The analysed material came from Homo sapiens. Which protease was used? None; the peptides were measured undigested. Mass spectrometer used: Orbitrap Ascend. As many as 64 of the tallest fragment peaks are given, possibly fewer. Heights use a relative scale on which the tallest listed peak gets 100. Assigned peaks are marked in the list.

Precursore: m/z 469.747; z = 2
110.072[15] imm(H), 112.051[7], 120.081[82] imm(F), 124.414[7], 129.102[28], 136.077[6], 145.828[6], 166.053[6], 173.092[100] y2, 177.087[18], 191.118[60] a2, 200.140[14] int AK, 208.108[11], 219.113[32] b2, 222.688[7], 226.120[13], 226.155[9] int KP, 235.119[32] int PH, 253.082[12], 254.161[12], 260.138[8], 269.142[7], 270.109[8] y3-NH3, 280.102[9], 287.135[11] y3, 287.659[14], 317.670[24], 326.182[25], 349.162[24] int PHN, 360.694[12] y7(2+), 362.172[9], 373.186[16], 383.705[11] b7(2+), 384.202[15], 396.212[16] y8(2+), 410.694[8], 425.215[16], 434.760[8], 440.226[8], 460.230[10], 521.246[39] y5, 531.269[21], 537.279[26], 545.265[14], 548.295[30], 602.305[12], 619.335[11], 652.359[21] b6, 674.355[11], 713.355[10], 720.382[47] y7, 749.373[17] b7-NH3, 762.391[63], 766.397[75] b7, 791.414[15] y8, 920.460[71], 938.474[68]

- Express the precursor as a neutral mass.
  It is 937.479 Da, since (m/z − 1.00728) × 2 gives that value.

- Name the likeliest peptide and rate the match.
    FAAKPHNPG (fairly high)

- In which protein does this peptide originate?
  Interleukin enhancer-binding factor 3 (ILF3, Q12906), residues 614 to 622.

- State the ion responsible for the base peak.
  The ion observed at m/z 173.092 is y2. It represents the last 2 residues (PG), charge 1+.